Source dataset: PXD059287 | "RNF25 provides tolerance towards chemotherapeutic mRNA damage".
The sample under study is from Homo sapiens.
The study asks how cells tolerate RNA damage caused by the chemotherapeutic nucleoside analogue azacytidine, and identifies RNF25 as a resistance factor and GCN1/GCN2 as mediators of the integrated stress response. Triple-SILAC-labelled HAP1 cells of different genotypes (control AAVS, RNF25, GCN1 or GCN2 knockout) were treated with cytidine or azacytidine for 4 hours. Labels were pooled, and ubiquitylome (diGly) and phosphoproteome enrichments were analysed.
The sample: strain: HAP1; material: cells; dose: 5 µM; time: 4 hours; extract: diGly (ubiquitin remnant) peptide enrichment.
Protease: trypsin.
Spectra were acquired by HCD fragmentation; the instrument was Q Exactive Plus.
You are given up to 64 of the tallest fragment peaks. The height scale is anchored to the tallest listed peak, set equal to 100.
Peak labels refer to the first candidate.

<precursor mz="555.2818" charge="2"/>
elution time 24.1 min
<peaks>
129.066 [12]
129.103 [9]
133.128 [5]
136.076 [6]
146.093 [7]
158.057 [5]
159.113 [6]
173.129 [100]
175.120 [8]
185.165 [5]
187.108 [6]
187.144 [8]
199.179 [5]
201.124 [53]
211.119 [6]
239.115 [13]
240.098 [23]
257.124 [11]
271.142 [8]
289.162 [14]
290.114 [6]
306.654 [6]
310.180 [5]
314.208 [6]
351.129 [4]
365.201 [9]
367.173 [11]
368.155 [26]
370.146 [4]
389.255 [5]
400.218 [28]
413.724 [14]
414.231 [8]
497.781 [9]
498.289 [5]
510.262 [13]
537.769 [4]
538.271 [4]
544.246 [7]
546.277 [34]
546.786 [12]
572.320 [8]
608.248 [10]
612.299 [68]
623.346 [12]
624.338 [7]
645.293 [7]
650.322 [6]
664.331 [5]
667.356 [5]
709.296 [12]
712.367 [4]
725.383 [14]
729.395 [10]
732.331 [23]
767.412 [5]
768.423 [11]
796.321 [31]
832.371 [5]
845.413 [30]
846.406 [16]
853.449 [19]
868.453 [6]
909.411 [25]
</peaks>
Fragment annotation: {"239.115": "b2-H2O", "240.098": "b2-NH3", "257.124": "b2", "306.654": "y6++", "367.173": "b3-H2O", "368.155": "b3-NH3", "400.218": "y4", "546.277": "prec-H2O++", "612.299": "y6", "725.383": "y7", "853.449": "y8"}
Candidates, best first: {"QQQLPDGTGR[Label:13C(6)15N(4)]": 0.75, "something unlisted": 0.25}
Precursor neutral mass: 1108.549 Da